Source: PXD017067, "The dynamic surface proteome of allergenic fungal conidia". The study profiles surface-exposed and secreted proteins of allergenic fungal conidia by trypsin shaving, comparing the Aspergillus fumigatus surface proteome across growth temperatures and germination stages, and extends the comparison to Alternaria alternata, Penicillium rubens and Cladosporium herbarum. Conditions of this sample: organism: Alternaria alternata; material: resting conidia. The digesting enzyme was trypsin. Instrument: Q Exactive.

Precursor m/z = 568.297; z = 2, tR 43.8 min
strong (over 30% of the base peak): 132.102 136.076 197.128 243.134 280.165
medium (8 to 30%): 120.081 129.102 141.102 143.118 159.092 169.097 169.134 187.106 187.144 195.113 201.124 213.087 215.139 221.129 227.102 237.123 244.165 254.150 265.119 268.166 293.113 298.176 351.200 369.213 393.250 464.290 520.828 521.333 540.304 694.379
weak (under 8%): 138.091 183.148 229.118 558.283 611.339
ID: APVTIETYEL - 99%
Elemental formula: C52H82N10O18; Monoisotopic mass: 1134.5809 Da; Cleavages seen: 5 of 9
Matched peaks: 132.10 [y1+], 169.10 [b2+], 268.17 [b3+], 369.21 [b4+], 611.34 [b6+], 243.13 [y2-H2O+], 351.20 [b4-H2O+], 464.29 [b5-H2O+], 694.38 [b7-H2O+], 141.10 [a2+], 169.13 [int. PV-CO], 187.14 [int. TI-CO], 197.13 [int. PV], 201.12 [int. VT], 215.14 [int. TI], 237.12 [int. TY-CO], 265.12 [int. TY], 280.17 [int. PVT-H2O], 293.11 [int. YE], 298.18 [int. PVT], 540.30 [int. PVTIE], 136.08 [imm. Y]